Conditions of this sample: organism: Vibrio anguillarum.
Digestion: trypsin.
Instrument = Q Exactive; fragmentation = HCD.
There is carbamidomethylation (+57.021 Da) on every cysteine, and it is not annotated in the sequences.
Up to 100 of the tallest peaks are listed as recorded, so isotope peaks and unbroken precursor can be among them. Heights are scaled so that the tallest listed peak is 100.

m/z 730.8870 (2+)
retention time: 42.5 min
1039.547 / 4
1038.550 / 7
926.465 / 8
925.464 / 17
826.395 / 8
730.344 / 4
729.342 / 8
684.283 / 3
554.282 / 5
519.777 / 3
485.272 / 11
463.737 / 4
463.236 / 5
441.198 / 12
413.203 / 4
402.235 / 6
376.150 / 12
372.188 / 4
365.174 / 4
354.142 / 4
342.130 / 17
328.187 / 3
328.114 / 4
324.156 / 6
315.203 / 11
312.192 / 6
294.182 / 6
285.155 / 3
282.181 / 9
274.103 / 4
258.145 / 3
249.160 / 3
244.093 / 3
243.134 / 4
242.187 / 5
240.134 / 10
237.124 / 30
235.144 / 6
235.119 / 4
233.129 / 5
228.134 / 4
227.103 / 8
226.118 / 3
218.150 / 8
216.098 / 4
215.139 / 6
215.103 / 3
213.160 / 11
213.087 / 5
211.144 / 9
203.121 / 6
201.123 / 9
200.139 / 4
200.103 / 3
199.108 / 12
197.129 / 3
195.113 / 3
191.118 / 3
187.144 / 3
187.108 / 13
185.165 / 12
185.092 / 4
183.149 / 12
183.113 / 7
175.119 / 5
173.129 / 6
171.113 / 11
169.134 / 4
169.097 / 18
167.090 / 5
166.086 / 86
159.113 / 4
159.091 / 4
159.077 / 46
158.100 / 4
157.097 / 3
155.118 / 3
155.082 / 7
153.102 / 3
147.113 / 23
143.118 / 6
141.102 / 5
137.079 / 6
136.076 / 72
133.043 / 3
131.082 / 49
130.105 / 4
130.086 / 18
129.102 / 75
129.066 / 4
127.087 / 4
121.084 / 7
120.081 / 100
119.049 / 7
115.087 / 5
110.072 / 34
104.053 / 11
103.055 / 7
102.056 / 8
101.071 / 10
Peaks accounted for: 166.086 y1 +F, 237.124 y2 +A, 324.156 y3 +S, 242.187 b2 +LK, 485.272 b5 +GAD, 826.395 b8 +PED, 925.464 b9 +V, 463.236 b9²⁺, 1038.550 b10 +I, 519.777 b10²⁺, 282.181 b3-NH3, 240.134 VSA-H2O internal, 244.093 GAD internal, 258.145 VSA internal, 328.187 DVI internal, 342.130 DPE internal, 372.188 KGAD internal, 441.198 PEDV internal, 554.282 PEDVI internal, 102.056 imm. E, 120.081 imm. F, 121.084 imm. F M+1, 167.090 y1 M+1, 463.737 b9²⁺ M+1, 926.465 b9 M+1, 1039.547 b10 M+1
Rank 1: LKGADPEDVIVSAF 99%
PTMs: none | Elemental formula: C66H105N15O22 | Precursor mass error: +2.5 ppm | Matched intensity: 35%